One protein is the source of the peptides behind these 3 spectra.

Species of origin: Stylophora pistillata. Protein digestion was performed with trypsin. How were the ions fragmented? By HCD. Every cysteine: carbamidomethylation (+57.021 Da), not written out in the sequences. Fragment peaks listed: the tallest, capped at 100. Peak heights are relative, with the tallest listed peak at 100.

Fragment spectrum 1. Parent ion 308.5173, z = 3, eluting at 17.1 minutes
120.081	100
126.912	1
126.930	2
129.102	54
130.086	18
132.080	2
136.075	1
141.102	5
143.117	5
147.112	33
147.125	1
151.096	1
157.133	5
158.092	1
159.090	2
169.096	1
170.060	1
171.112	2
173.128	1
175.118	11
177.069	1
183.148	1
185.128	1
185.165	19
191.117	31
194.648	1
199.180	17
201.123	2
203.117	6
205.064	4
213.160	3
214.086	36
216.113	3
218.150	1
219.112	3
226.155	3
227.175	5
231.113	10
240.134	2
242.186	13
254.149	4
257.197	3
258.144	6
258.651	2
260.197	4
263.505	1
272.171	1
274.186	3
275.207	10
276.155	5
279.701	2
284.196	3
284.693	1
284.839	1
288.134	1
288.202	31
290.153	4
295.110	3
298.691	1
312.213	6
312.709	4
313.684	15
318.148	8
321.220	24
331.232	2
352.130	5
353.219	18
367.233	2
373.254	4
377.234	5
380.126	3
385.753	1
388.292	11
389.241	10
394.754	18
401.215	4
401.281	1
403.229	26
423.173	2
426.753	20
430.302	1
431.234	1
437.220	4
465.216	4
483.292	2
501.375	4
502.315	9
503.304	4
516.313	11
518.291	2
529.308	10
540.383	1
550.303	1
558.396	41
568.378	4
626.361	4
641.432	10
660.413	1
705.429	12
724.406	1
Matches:
* AFM(+15.99)GLLKK, 99%
Assigned peaks: imm F = 120.081 | y1-H2O = 129.102 | y5 = 558.396 | y1 = 147.112 | a2 = 191.117 | y6-CH4SO²⁺ = 321.220 | y7²⁺ = 426.753 | y7-CH4SO²⁺ = 394.754 | y1-NH3 = 130.086 | y6²⁺ = 353.219 | y6 = 705.429 | y3 = 388.292 | y6-CH4SO = 641.432 | y2 = 275.207 | internal M(+15.99)GL = 318.148 | internal FM(+15.99)G = 352.130 | y4 = 501.375 | internal FM(+15.99)GL = 465.216 | internal GLL = 284.196 | b2 = 219.112 | y2-H2O = 257.197 | y5²⁺ = 279.701 | b4 = 423.173 | internal M(+15.99)GLL = 431.234 | y7³⁺ = 284.839 | y3²⁺ = 194.648

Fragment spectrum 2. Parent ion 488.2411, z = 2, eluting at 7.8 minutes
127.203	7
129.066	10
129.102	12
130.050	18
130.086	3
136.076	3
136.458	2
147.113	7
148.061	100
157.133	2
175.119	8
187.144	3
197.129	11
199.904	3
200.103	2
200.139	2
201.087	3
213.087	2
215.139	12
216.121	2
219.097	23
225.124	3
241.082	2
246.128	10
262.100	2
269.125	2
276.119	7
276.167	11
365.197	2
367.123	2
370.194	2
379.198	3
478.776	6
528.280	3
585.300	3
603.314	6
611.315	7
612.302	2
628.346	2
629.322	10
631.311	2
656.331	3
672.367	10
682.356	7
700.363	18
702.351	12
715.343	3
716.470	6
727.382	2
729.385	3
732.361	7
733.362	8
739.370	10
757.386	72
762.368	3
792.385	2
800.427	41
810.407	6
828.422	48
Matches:
* ERELTAGAE, 99%
Assigned peaks: y1 = 148.061 | b7 = 757.386 | b8 = 828.422 | a8 = 800.427 | y2 = 219.097 | y1-H2O = 130.050 | b6 = 700.363 | internal LT = 215.139 | internal LT-H2O = 197.129 | a6 = 672.367 | internal AG = 129.066 | b7-H2O = 739.370 | b5 = 629.322 | b6-H2O = 682.356 | b5-H2O = 611.315 | y3 = 276.119 | b8-H2O = 810.407 | a7 = 729.385 | b7²⁺ = 379.198 | y2-H2O = 201.087 | b4 = 528.280 | internal LT-CO = 187.144 | b2-NH3 = 269.125 | internal AGA = 200.103 | b5-NH3 = 612.302 | b7-H2O²⁺ = 370.194

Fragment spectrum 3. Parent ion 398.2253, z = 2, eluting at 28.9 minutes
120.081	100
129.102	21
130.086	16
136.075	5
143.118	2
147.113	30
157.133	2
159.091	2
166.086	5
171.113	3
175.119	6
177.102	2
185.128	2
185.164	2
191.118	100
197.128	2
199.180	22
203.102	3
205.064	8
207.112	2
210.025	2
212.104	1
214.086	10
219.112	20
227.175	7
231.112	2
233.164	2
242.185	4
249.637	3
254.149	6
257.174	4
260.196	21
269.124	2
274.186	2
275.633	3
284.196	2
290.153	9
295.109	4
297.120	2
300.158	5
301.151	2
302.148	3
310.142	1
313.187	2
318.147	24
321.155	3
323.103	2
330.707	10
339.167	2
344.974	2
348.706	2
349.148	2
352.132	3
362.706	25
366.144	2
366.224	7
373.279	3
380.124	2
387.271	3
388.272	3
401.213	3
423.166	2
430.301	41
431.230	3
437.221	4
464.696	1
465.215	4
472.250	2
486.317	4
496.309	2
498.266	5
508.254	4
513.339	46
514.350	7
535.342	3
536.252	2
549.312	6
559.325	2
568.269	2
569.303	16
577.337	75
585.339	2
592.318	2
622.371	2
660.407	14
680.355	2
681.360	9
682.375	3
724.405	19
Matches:
* AFM(+15.99)GLLK, 99%
Assigned peaks: a2 = 191.118 | imm F = 120.081 | y5 = 577.337 | y5-CH4SO = 513.339 | y4 = 430.301 | y1 = 147.113 | y6²⁺ = 362.706 | internal M(+15.99)GL = 318.147 | internal LL-CO = 199.180 | y2 = 260.196 | y1-H2O = 129.102 | b2 = 219.112 | y6 = 724.405 | y1-NH3 = 130.086 | y6-CH4SO = 660.407 | y6-CH4SO²⁺ = 330.707 | internal M(+15.99)G = 205.064 | internal LL = 227.175 | precursor-CH4SO²⁺ = 366.224 | internal FM(+15.99)GL = 465.215 | y2-H2O = 242.185 | internal FM(+15.99) = 295.109 | internal M(+15.99)GLL = 431.230 | b3-CH4SO = 302.148 | internal FM(+15.99)G = 352.132 | y3 = 373.279 | internal GL = 171.113 | b5 = 536.252 | internal GL-CO = 143.118 | b4 = 423.166 | b3 = 366.144 | b6-CH4SO = 585.339 | internal GLL = 284.196

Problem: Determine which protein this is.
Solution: 60S ribosomal protein L3 (RPL3, A0A2B4SA54).

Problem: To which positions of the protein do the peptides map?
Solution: AFMGLLK (388-394), AFMGLLKK (388-395), ERELTAGAE (398-406).

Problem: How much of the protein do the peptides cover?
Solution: Out of 406 residues, 17; that is 4%.